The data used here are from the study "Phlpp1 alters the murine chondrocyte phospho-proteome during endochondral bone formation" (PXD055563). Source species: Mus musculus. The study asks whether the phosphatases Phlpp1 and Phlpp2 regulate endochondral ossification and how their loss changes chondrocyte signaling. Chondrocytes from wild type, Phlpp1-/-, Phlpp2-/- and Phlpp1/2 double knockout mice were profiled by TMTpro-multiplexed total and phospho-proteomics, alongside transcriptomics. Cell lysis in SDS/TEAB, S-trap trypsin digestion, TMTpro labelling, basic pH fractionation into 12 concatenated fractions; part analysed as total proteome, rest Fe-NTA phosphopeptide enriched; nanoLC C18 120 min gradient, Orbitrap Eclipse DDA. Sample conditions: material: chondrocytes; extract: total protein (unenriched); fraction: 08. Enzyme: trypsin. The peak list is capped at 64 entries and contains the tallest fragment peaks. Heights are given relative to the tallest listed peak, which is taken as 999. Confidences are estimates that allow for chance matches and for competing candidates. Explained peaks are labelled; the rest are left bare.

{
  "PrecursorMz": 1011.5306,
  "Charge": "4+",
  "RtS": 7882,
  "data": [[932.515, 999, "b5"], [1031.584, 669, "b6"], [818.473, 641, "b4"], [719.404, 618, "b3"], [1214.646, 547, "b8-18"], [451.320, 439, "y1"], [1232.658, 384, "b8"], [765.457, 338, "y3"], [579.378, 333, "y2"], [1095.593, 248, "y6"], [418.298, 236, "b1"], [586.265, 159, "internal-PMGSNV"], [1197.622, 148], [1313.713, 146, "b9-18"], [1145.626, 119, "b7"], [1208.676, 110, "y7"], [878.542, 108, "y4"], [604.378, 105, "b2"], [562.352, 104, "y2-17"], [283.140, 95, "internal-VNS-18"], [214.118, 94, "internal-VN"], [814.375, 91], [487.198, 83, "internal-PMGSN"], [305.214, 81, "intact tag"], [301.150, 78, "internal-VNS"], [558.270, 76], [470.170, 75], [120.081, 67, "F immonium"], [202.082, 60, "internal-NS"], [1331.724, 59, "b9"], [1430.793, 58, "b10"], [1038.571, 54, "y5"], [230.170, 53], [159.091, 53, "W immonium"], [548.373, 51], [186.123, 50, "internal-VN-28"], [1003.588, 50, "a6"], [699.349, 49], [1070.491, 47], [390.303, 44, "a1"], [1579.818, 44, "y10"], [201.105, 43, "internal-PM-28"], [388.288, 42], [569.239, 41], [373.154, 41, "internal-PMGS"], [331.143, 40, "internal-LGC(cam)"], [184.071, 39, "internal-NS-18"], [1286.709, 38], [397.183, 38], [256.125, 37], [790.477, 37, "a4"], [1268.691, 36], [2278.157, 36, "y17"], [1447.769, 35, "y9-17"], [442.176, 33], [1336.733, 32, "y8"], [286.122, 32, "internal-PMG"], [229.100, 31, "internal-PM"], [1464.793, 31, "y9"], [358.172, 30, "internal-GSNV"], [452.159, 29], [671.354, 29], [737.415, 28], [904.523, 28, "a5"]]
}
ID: (tmtpro)-IWDVNVNSVVSTFPMGSNVLDQQLGC(cam)LWQK(tmtpro) (very strong)
Mods: a TMTpro tag on the N-terminus, carbamidomethylation on C26 and a TMTpro tag on K30
Mass error: -0.2 ppm
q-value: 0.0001
Protein match: WD repeat-containing protein 1 (Wdr1, O88342)
Location: 260-289
Neutral mass: 4042.093 Da